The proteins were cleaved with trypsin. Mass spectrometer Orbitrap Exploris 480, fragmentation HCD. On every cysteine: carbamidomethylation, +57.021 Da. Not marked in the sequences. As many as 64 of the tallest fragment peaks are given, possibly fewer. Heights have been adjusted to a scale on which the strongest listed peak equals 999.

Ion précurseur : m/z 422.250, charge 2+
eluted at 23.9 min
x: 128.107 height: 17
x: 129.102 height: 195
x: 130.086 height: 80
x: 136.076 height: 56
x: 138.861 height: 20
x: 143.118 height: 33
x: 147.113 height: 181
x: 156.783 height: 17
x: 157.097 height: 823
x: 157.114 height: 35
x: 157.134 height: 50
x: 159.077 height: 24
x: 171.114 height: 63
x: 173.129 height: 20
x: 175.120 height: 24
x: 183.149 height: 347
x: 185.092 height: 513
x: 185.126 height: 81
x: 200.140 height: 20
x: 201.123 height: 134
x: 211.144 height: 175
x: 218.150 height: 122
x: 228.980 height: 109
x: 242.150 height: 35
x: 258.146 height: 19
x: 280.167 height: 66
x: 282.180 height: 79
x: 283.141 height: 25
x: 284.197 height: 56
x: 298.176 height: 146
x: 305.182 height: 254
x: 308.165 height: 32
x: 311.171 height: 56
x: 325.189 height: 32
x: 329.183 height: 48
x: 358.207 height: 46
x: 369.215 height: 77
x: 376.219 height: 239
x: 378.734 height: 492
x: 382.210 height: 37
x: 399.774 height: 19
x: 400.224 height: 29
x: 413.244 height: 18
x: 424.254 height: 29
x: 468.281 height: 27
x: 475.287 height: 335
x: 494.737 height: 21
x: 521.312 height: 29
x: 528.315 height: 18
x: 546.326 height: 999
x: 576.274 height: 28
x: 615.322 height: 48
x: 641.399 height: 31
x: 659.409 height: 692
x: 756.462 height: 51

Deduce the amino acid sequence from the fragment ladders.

The precursor appears at m/z 422.250 with charge 2+; its neutral mass is 842.485 Da.

Take water plus a proton (19.018) as the start and read the y series from the C-terminus:
y1 147.113: +128.095 = K
y2 218.150: +71.037 = A
y3 305.182: +87.032 = S
y4 376.219: +71.037 = A
y5 475.287: +99.068 = V
y6 546.326: +71.039 = A
y7 659.409: +113.083 = L/I
y8 756.462: +97.053 = P
Intact peptide (MH+) less the final y ion: 87.03 = S

b series | from N-terminus | start H+ (1.007):
b2 185.092: +184.085 = perhaps P + S (order unknown)
b3 298.176: +113.084 = L/I
b4 369.215: +71.039 = A
b5 468.281: +99.066 = V

Matched peptide: SPLAVASAK. Calculated mass: 842.486 Da. The mass differences alone cannot distinguish L from I.

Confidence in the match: 99%
Fragment assignments: y1-H2O 129.102 | y1-NH3 130.086 | internal AV-CO 143.118 | y1 147.113 | a2 157.097 | internal AS 159.077 | internal AV 171.114 | internal PL-CO 183.149 | b2 185.092 | y2-H2O 200.140 | y2-NH3 201.123 | internal PL 211.144 | y2 218.150 | internal AVA 242.150 | internal VAS 258.146 | b3-H2O 280.167 | internal PLA 282.180 | internal LAV 284.197 | b3 298.176 | y3 305.182 | internal AVAS 329.183 | y4-H2O 358.207 | b4 369.215 | y4 376.219 | y8++ 378.734 | prec-H2O++ 413.244 | b5 468.281 | y5 475.287 | b6-H2O 521.312 | y6-H2O 528.315 | y6 546.326 | y7-H2O 641.399 | y7 659.409 | y8 756.462